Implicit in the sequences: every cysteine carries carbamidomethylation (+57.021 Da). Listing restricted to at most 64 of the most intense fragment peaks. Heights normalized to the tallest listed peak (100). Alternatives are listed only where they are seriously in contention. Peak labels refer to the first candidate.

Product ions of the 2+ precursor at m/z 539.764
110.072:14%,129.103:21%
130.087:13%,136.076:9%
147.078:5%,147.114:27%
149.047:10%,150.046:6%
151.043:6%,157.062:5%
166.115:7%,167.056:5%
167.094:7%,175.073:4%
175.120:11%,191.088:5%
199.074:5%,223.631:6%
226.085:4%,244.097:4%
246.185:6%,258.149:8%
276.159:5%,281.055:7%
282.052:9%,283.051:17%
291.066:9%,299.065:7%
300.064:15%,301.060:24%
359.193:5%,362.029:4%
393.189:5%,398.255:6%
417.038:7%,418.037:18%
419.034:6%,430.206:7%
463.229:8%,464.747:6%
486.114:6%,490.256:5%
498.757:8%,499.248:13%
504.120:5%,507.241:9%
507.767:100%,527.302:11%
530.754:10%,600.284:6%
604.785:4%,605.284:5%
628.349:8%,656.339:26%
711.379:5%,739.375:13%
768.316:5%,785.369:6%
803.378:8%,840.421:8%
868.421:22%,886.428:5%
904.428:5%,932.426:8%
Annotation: {"507.77": "prec-CH4SO++", "147.11": "y1", "656.34": "b5", "868.42": "b7-CH4SO", "129.10": "y1-H2O", "130.09": "y1-NH3", "739.38": "b6-CH4SO", "527.30": "b4", "530.75": "prec-H2O++", "932.43": "b7", "628.35": "a5", "258.15": "y2-H2O", "803.38": "b6", "785.37": "b6-H2O", "398.26": "b3", "393.19": "b6-H2O++", "904.43": "y7-H2O", "276.16": "y2", "359.19": "y3-CH4SO"}
Likeliest peptide: RIQEEM(ox)EK, 0.99
Chemical formula: C43H75N13O17S | Bond coverage: 5 of 7 | Source protein: Unconventional myosin-VI (MYO6, Q9UM54) | Protein positions: 928-935 | Protein's organism: Homo sapiens

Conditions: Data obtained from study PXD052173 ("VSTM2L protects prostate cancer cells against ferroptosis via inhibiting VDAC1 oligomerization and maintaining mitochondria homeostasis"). This one is from Homo sapiens. Recorded for this sample: strain: LNCaP; material: cells; health: prostate cancer; genotype: overexpression of Flag-VDAC1; treatment: anti-Flag pull-down of VDAC1; extract: anti-Flag immunoprecipitate, gel bands. The protease here was trypsin. MS2 spectra: HCD, acquired on Q Exactive HF.